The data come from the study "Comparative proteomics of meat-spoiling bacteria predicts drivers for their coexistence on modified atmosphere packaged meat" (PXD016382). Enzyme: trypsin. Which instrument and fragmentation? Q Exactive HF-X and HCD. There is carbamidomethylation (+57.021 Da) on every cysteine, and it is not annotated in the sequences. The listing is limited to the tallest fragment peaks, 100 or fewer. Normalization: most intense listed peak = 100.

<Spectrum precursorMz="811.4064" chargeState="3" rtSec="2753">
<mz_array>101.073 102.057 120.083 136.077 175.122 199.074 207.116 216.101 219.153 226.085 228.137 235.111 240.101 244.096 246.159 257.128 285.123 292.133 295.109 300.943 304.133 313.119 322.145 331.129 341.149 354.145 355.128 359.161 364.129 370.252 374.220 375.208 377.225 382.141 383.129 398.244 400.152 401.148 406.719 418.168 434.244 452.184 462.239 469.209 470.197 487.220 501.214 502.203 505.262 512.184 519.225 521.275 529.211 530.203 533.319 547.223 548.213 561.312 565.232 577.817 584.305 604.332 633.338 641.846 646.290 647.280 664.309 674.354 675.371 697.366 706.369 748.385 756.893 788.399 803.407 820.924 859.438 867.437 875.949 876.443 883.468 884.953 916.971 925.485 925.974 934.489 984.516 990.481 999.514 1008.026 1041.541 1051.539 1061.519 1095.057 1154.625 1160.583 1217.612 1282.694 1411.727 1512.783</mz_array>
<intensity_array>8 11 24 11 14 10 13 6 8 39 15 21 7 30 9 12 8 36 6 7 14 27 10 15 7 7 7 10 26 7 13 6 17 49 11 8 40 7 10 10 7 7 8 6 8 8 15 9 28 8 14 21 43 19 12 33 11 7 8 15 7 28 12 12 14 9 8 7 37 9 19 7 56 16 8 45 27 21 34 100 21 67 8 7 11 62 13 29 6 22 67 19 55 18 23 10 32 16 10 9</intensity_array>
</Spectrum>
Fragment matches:
175.122,y1 +R
246.159,y2 +A
374.220,y3 +Q
505.262,y4 +M
604.332,y5 +V
675.371,y6 +A
406.719,y7^2 +H
883.468,y8 +A
984.516,y9 +T
1041.541,y10 +G
521.275,y10^2
1154.625,y11 +L
577.817,y11^2
1282.694,y12 +Q
641.846,y12^2
1411.727,y13 +E
706.369,y13^2
1512.783,y14 +T
756.893,y14^2
820.924,y15^2 +Q
884.953,y16^2 +Q
934.489,y17^2 +V
1008.026,y18^2 +F
1051.539,y19^2 +S
1095.057,y20^2 +S
244.096,b2 +EN
331.129,b3 +S
565.232,b5 +SF
664.309,b6 +V
633.338,y12-NH3^2
697.366,y13-H2O^2
748.385,y14-NH3^2
875.949,y16-H2O^2
876.443,y16-NH3^2
925.485,y17-H2O^2
925.974,y17-NH3^2
999.514,y18-NH3^2
226.085,b2-H2O
313.119,b3-H2O
400.152,b4-H2O
547.223,b5-H2O
646.290,b6-H2O
647.280,b6-NH3
102.057,a1
216.101,a2
207.116,SF-CO internal
228.137,VQ internal
235.111,SF internal
257.128,QQ internal
304.133,SSF-H2O internal
322.145,SSF internal
341.149,QTE-H2O internal
359.161,QTE internal
375.208,FVQ internal
462.239,SFVQ internal
487.220,QQTE internal
101.073,imm(Q)
120.083,imm(F)
Best match: ENSSFVQQTEQLGTAHAVMQAR, 99%
Modified residues: none | Chemical formula: C101H162N32O36S | Intensity explained: 66% | Bond coverage: 20 of 21 | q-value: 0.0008 | Source protein: Bifunctional protein GlmU (glmU, A0A1D2LGS4) | Observed mass: 2431.197 Da | Residues whose order the peaks leave open: E1-N2